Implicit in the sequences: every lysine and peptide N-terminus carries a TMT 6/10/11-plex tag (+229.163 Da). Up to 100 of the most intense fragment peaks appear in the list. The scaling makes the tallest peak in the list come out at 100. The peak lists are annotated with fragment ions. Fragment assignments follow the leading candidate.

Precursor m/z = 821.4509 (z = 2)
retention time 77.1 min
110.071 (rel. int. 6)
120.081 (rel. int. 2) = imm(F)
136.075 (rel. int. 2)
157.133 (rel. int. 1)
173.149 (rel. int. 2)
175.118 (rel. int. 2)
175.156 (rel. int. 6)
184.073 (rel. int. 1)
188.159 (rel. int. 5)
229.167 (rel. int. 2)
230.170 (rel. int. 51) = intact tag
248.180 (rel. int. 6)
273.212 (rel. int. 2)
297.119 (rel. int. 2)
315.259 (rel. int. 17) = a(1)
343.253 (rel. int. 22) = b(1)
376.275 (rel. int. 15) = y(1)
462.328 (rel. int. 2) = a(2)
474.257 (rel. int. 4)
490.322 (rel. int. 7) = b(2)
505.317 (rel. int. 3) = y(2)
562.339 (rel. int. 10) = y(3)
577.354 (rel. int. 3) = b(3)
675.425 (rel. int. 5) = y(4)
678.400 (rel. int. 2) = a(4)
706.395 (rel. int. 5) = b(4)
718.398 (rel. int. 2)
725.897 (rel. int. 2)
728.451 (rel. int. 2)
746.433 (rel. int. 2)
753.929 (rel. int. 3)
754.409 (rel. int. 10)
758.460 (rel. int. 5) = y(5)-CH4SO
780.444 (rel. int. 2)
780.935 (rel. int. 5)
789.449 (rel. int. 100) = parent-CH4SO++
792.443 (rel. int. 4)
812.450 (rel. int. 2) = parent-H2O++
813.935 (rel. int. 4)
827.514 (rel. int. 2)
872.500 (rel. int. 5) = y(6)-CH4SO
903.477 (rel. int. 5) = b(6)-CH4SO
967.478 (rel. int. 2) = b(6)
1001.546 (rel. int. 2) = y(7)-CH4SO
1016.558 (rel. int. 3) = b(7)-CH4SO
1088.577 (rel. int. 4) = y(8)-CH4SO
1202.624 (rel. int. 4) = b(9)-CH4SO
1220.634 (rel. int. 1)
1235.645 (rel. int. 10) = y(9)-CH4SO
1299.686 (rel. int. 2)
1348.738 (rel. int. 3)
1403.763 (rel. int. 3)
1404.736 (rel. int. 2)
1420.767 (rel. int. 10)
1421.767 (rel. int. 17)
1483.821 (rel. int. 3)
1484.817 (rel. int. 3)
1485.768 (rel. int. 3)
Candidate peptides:
- IFSENM(+15.99)LGEK 99%
Modified residues: oxidation on M6; Elemental formula: C67[13C]8H122N14[15N]2O22S; Calculated monoisotopic mass: 1640.8849 Da; Precursor mass error: +1.4 ppm; Bond coverage: 8 of 9; Neutral mass: 1640.887 Da; Residues the ladder does not order: N5-M6

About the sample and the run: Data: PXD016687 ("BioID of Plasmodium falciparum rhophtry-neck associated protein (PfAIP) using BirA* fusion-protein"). Sample origin: Plasmodium falciparum. Experimental condition: material: schizont-infected erythrocytes; genotype: PfAIP-2xFKBP-GFP with mCherry-FRB-BirA* ligase; extract: streptavidin enrichment of biotinylated proteins; method: TMT labelling, nanoLC-MS/MS Q Exactive Plus, positive DDA; mixed samples: rapalog-treated and untreated. The digest was prepared with trypsin.